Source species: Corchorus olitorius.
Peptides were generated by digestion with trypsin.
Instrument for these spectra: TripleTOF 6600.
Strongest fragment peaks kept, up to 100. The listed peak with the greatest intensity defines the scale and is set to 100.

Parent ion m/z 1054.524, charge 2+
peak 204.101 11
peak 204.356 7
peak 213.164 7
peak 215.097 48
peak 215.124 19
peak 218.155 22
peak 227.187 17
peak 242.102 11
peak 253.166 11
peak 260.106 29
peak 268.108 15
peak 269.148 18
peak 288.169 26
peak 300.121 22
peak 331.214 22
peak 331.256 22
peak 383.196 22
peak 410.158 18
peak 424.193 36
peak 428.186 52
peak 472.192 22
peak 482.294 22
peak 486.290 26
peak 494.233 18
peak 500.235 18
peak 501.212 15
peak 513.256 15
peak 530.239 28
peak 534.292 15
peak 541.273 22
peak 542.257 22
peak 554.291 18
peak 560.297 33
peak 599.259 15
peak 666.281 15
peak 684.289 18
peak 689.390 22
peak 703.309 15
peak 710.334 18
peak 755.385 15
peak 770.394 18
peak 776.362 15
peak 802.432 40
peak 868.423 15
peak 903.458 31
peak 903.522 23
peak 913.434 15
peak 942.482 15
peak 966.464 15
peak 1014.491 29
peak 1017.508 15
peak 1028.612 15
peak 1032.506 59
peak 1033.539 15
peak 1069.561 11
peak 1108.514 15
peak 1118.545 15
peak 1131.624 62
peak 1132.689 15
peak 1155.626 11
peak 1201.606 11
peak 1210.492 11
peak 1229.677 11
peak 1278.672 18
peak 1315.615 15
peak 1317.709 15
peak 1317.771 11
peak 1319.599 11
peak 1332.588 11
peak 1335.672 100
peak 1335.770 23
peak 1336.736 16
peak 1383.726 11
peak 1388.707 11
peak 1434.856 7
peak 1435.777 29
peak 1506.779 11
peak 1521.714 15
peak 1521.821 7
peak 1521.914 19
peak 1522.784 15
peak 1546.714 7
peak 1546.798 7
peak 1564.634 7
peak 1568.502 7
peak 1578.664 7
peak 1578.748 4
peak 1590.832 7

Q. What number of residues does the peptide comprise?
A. It has 20 residues.

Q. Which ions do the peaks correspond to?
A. {"215.097": "b2", "218.155": "y2", "500.235": "b5", "560.297": "y5", "755.385": "b8-H2O", "802.432": "y7", "903.458": "y8", "1014.491": "y9-H2O", "1032.506": "y9", "1131.624": "y10", "1278.672": "y11", "1317.709": "y12-H2O", "1335.672": "y12", "1521.821": "y14", "1590.832": "y15-H2O"}

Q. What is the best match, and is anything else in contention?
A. DVLDGSSVGFVETLENDLAK
Match probability: 99%

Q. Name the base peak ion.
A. Peak at m/z 1335.672, assigned y12: the last 12 residues (GFVETLENDLAK), charge 1+.

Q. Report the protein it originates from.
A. phosphoglycerate mutase (2,3-diphosphoglycerate-independent) (COLO4_21259, A0A1R3IUK4), residues 172 to 191 (not unique: other genes encoding it, 1).

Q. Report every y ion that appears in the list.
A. y2, y5, y7, y8, y9, y10, y11, y12 and y14.